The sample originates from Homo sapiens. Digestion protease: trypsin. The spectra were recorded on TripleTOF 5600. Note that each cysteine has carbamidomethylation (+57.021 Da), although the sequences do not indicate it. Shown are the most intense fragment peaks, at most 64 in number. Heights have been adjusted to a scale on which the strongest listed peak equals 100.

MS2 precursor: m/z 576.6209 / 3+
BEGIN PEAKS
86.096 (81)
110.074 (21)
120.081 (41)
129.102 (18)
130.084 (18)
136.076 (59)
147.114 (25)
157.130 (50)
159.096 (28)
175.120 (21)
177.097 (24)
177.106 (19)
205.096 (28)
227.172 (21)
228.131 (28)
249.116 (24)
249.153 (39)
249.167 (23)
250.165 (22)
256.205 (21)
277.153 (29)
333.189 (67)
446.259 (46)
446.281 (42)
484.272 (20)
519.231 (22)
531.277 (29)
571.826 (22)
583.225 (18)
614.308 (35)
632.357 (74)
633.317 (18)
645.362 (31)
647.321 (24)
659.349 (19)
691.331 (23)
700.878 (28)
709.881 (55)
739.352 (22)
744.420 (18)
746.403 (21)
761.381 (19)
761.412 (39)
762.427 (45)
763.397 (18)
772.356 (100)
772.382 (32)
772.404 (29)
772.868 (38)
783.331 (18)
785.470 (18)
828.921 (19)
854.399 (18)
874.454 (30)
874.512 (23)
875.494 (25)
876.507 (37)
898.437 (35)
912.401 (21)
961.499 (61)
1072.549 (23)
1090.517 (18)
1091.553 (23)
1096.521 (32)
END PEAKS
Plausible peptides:
1. ALANMHESLEWLASR (prob. 0.99)
Modifications: none
Molecular formula: C75H118N22O23S
Calculated mass: 1726.8461 Da
Explained intensity: 27%
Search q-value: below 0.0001
Taxon: Homo sapiens
Order not shown by the fragments: A3-M5, H6-E7, A13-S14
Peak annotations: 86.096 = immonium L/I, 110.074 = immonium H, 175.120 = y1, 333.189 = y3, 446.281 = y4, 614.308 = y10^2+, 632.357 = y5, 761.381 = y6, 772.382 = y13^2+, 828.921 = y14^2+, 854.399 = b8, 961.499 = y8, 1072.549 = y9-H2O, 1096.521 = b10